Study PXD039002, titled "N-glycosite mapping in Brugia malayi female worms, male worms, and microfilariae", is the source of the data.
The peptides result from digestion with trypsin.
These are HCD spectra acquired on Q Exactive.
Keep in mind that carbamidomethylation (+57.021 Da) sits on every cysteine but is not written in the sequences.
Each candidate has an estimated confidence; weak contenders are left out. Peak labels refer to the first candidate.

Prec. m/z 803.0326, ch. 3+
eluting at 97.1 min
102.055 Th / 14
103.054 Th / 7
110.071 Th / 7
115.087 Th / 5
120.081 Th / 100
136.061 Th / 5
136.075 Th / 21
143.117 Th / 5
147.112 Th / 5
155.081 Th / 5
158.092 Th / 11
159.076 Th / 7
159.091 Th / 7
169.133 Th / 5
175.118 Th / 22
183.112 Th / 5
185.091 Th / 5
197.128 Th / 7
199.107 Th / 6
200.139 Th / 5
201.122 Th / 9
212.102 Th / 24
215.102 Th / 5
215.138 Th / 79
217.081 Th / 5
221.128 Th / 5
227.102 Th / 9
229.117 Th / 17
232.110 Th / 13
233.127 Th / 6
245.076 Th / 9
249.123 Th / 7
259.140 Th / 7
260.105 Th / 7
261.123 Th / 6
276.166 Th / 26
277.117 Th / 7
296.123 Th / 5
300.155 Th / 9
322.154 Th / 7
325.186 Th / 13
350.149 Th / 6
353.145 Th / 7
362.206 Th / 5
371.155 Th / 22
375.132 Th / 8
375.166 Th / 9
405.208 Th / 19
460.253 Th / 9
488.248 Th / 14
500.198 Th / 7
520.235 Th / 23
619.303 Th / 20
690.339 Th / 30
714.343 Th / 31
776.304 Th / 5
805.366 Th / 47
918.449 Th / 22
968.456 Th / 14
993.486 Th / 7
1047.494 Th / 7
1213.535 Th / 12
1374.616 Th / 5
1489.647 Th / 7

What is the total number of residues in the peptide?
Residue count: 21.

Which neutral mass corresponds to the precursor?
That works out to 2406.076 Da: (m/z − 1.00728) × 3.

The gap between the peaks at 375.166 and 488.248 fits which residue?
Subtraction gives 113.082, which matches the residue mass of leucine or isoleucine (L/I) (113.084).

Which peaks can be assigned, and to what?
mz,ion
175.118,y1
276.166,y2
405.208,y3
520.235,y4
619.303,y5
690.339,y6
805.366,y7
918.449,y8
1047.494,y9
261.123,b2
375.166,b3
488.248,b4
714.343,b6
1213.535,b11
1489.647,b13
158.092,y1-NH3
259.140,y2-NH3
233.127,a2
460.253,a4
155.081,internal PG
159.076,internal GT
199.107,internal PE-CO
201.122,internal ID-CO
212.102,internal PN
215.102,internal VD
217.081,internal TD
227.102,internal PE
229.117,internal ID
245.076,internal DE
249.123,internal EF-CO
277.117,internal EF
300.155,internal IDA
325.186,internal PNL
371.155,internal PGTD
500.198,internal PGTDE
102.055,imm(E)
120.081,imm(F)
136.075,imm(Y)

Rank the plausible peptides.
YPNLPEPGTDEFEIDAVDETR
Posterior probability: 0.99